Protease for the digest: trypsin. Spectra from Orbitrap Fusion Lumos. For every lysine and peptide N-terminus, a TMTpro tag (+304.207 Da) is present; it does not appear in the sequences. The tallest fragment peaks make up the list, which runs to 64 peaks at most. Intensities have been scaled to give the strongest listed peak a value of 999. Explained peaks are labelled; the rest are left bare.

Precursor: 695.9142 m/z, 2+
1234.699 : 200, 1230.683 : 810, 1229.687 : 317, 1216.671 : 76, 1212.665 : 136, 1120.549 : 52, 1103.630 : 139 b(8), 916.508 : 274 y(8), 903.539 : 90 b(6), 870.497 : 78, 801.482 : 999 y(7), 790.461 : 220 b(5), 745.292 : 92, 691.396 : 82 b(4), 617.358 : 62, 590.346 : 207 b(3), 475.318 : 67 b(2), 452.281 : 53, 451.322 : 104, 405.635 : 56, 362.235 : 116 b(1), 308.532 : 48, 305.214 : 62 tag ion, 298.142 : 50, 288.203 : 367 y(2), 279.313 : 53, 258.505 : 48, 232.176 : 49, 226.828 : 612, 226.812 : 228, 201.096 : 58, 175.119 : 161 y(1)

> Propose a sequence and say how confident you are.
GIDTVLAELR
ID confidence: high, 99%

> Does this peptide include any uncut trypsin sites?
Zero.

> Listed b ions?
b1, b2, b3, b4, b5, b6 and b8.